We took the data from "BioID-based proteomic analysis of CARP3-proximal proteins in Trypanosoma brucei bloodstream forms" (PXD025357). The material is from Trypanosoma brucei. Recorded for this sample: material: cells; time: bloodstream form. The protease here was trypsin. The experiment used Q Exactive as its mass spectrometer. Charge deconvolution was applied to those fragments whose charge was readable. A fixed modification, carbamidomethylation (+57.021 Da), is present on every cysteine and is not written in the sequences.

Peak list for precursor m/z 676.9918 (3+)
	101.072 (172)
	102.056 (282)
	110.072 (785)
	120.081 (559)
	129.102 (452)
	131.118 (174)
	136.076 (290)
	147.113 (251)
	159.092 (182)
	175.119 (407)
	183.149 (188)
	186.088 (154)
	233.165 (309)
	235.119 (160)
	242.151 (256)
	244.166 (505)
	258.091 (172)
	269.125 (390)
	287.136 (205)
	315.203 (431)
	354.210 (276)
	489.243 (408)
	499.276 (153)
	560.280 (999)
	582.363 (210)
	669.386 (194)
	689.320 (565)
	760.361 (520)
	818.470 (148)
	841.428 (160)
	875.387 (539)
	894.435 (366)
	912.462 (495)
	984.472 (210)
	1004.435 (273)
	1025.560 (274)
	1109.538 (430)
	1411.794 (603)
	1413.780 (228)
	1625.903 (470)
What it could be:
1. LFNEHLSALEDAEANAER: 99%
Modifications: none
Theoretical neutral mass: 2027.9548 Da
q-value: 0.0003
Species: Trypanosoma brucei
Precursor neutral mass: 2027.954 Da
Ions assigned: 175.119 [y1]; 489.243 [y4]; 560.280 [y5]; 689.320 [y6]; 760.361 [y7]; 875.387 [y8]; 1004.435 [y9]; 841.428 [b7]; 912.462 [b8]; 287.136 [y2-NH3]; 233.165 [a2]; 186.088 [internal AN]; 102.056 [imm. E]; 110.072 [imm. H]; 120.081 [imm. F]